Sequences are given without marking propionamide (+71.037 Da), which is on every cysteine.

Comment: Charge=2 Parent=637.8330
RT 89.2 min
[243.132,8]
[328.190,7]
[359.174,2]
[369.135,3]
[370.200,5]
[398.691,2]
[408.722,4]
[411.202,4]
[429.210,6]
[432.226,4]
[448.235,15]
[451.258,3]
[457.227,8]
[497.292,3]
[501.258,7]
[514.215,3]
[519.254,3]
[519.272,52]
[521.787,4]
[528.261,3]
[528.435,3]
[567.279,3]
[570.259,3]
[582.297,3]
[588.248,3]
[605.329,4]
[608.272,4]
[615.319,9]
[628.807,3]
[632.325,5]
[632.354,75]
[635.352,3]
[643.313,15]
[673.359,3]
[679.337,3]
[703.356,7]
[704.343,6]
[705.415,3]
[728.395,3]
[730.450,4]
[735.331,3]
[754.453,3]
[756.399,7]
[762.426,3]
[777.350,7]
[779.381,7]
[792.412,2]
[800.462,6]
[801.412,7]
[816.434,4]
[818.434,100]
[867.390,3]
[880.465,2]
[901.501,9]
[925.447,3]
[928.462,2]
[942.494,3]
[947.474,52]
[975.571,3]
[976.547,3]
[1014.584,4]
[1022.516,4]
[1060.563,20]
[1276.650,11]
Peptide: DVLEWIACVR
Match probability: 99%
Modified residues: only the fixed ones; Molecular formula: C57H91N15O16S; Calculated mass: 1273.6489 Da; Error: +2.0 ppm; Explained intensity: 67%; Bond coverage: 6 of 9; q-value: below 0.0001; Precursor neutral mass: 1273.651 Da; Residues whose order the peaks leave open: D1-V2, C8-R10
Fragment matches:
328.190  b3
359.174  IAC internal
448.235  y3
457.227  b4
501.258  y4-H2O
519.272  y4
521.787  y8-H2O++
615.319  y5-NH3
632.354  y5
643.313  b5
728.395  a6
756.399  b6
801.412  y6-NH3
818.434  y6
947.474  y7
1060.563  y8

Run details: Species: Homo sapiens. The proteins had been digested by trypsin. The peptides were measured on timsTOF Pro.